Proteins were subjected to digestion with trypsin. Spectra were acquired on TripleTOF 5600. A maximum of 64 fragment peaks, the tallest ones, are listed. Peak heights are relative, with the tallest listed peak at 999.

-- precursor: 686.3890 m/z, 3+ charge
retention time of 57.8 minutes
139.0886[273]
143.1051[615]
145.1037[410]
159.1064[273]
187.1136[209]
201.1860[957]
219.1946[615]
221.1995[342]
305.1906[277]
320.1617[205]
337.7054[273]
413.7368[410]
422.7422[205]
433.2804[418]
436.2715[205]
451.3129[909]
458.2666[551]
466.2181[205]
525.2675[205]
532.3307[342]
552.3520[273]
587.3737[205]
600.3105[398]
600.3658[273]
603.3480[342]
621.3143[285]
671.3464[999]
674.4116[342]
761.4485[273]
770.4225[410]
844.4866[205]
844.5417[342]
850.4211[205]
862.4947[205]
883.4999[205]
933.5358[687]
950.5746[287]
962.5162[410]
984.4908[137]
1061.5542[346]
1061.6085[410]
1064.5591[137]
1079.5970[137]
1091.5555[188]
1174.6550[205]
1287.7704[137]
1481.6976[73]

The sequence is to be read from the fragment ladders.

A neutral mass of 2056.145 Da follows from the precursor at m/z 686.3890 with charge 3+.

The y series goes from the C-terminus, and its starting value is water plus a proton (19.018):
y1 451.3129: +432.2951 = K(+304.21)
y2 600.3105: +148.9976 = C(+45.99)
y3 671.3464: +71.0359 = A
y4 770.4225: +99.0761 = V
y5 883.4999: +113.0774 = L/I
MH+ exceeds the last y ion by 1173.65, corresponding to residues not identified by this step

b-ion series, N-terminus onward, starting at 1.007 (a proton):
b2 532.3307: +531.3234 = a gap that may be L/I + N, or Q + V, after taking off the terminal +304.21 (this step gives no order)
b4 674.4116: +142.0809 = a mass that would fit A + A
b5 761.4485: +87.0369 = S
b6 862.4947: +101.0462 = T
b7 933.5358: +71.0411 = A
b8 1061.6085: +128.0727 = Q
b10 1287.7704: +226.1619 = a mass that would fit L/I + L/I

The complement of y 883.4999 lies 113.05 from b 1061.6085: L/I

Partial sequence: <531.3234><142.0809>STAQLLVAC[+45.9877]K[+304.2054]. I and L are not distinguished.

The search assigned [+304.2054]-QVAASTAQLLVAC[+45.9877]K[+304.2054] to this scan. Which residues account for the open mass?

Gap 531.3234 -> [+304.2054]-QV (531.332)
Gap 142.0809 -> AA (142.074)
The whole peptide comes to 2056.163 Da, against 2056.145 measured.

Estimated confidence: highly likely, 90%
Interpreted peaks: 451.3129 [y1] | 600.3105 [y2] | 671.3464 [y3] | 770.4225 [y4] | 883.4999 [y5] | 532.3307 [b2] | 674.4116 [b4] | 761.4485 [b5] | 862.4947 [b6] | 933.5358 [b7] | 1061.6085 [b8] | 1174.6550 [b9] | 1287.7704 [b10] | 844.4866 [b6-H2O]